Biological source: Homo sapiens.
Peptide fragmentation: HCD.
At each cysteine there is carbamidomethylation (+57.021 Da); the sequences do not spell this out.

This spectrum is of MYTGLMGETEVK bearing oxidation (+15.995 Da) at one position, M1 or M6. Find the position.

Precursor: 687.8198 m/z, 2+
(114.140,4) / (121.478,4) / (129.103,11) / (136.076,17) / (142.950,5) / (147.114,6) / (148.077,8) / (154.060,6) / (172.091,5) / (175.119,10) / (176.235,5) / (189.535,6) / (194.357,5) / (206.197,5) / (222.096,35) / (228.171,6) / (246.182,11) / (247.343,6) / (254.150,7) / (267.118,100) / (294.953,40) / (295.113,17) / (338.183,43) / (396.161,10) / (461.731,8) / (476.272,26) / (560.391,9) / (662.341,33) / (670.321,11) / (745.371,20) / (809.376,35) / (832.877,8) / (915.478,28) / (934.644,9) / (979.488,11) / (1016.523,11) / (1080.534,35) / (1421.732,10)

What is seen for b(2) at 295.113, y(7) at 809.376 and y(10) at 1080.534 fits M6 and does not fit M1. Modification site M6, peptide MYTGLM[+15.9949]GETEVK.

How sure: 99%
Identified fragments:
mz,ion
147.11,y(1)
246.18,y(2)
476.27,y(4)
662.34,y(6)
809.38,y(7)
461.73,y(8) 2+
979.49,y(9)
1080.53,y(10)
295.11,b(2)
396.16,b(3)
129.10,y(1)-H2O
228.17,y(2)-H2O
915.48,y(9)-CH4SO
267.12,a(2)
136.08,imm(Y)